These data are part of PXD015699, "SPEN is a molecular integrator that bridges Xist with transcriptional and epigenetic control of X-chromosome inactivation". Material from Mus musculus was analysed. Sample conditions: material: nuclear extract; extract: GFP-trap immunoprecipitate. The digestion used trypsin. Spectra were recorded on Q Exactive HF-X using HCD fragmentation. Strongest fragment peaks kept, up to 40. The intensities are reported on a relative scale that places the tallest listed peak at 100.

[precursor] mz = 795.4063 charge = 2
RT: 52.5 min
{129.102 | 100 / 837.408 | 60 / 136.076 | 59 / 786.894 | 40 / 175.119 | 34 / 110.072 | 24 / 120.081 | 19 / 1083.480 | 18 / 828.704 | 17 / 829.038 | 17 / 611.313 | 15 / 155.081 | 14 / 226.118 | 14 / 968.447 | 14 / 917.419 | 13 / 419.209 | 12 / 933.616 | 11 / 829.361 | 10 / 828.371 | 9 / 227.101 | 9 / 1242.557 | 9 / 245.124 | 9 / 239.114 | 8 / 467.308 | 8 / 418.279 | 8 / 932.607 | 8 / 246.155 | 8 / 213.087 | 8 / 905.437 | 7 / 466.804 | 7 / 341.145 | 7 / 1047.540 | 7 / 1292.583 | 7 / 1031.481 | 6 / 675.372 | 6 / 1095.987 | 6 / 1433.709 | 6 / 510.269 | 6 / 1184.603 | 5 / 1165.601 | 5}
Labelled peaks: y1 (175.119); y12 (1433.709); b8 (905.437); b10 (1165.601); y2-NH3 (245.124); precursor-NH3++ (786.894); Imm-F (120.081); Imm-Y (136.076)
Best match: RISEYAANIFYSR (prob. 90%)
Formula: C72H108N20O21
Share of listed intensity explained: 28%
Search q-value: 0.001
Taxon: Mus musculus
Precursor neutral mass: 1588.798 Da
Order not shown by the fragments: I2-N8, I9-F10, Y11-S12